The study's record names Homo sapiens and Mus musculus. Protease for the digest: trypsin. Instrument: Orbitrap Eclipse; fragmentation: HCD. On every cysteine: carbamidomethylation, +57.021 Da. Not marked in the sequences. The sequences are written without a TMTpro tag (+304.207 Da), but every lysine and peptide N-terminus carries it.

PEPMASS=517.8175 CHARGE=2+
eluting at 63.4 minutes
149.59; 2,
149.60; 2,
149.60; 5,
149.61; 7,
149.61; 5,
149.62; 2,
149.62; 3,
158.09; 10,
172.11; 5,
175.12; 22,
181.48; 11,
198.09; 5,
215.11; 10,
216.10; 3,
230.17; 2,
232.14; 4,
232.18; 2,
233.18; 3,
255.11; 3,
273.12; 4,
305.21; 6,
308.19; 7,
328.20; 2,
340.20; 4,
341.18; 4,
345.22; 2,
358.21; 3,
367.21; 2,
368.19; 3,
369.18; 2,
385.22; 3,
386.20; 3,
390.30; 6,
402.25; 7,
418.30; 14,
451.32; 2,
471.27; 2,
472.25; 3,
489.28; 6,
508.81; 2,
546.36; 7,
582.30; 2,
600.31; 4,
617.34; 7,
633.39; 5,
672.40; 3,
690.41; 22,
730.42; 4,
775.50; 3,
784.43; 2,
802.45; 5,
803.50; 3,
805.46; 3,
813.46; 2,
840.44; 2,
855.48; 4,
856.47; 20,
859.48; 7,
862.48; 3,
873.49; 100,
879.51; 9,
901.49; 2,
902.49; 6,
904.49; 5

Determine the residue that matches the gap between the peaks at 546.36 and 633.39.
Observed difference: 87.03. Matching residue: serine (S). Residue mass: 87.03.

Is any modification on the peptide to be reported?
Nope.

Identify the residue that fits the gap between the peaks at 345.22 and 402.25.
Spacing 57.03 -> glycine (G), residue mass 57.02.

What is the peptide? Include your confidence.
LQSGIGR, almost certain, 99%

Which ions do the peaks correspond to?
y1 at 175.12, y2 at 232.14, y3 at 345.22, y4 at 402.25, y5 at 489.28, y6 at 617.34, b1 at 418.30, b2 at 546.36, b3 at 633.39, b4 at 690.41, b5 at 803.50, y1-NH3 at 158.09, y2-NH3 at 215.11, y3-NH3 at 328.20, y4-NH3 at 385.22, y5-H2O at 471.27, y5-NH3 at 472.25, y6-NH3 at 600.31, b4-H2O at 672.40, a1 at 390.30, a5 at 775.50, prec-H2O^2+ at 508.81, int(QSG-H2O) at 255.11, int(QSG) at 273.12, int(QSGI) at 386.20, tag ion at 305.21